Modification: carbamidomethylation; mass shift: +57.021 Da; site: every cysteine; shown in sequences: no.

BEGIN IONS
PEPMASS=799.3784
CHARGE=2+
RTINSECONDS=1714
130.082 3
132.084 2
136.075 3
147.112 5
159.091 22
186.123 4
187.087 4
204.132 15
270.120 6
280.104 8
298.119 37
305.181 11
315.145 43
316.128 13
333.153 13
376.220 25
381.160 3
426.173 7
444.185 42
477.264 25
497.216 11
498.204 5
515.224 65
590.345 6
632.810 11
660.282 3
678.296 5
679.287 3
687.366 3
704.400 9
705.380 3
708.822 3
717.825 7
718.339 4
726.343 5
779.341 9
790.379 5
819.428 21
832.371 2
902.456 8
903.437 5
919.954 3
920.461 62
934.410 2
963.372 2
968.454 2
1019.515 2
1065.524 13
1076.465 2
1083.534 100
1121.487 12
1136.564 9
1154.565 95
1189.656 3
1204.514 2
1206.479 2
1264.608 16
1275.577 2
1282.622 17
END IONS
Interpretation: (+42.01)-SWQAYTDNLTATGK (prob. 99%)
PTMs: acetylation on the N-terminus
Chemical formula: C70H104N18O25
Theoretical neutral mass: 1596.7420 Da
Mass error: +0.2 ppm
Intensity explained: 91%
Bonds covered: 12 of 13
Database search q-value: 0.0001
Peak labels:
y(1): 147.112
y(2): 204.132
y(3): 305.181
y(4): 376.220
y(5): 477.264
y(6): 590.345
y(7): 704.400
y(8): 819.428
y(9): 920.461
y(10): 1083.534
y(11): 1154.565
y(12): 1282.622
b(2): 316.128
b(3): 444.185
b(4): 515.224
b(5): 678.296
b(6): 779.341
b(9): 1121.487
y(2)-H2O: 186.123
y(7)-NH3: 687.366
y(9)-H2O: 902.456
y(9)-NH3: 903.437
y(10)-H2O: 1065.524
y(11)-H2O: 1136.564
y(12)-H2O: 1264.608
y(12)-H2O++: 632.810
y(13)-NH3++: 726.343
b(2)-H2O: 298.119
b(3)-H2O: 426.173
b(4)-H2O: 497.216
b(4)-NH3: 498.204
b(5)-H2O: 660.282
b(10)-H2O: 1204.514
b(11)-H2O: 1275.577
parent-H2O++: 790.379
int(WQ): 315.145
immonium Y: 136.075
immonium W: 159.091

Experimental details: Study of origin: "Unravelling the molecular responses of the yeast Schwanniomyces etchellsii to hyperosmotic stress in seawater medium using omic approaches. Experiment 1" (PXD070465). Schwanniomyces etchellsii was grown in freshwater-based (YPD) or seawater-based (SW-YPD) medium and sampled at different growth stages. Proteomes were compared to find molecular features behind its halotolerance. The sample: organism: Schwanniomyces etchellsii; strain: CECT 11406; material: yeast cells. Proteins were digested with trypsin. Spectra from TripleTOF 6600+.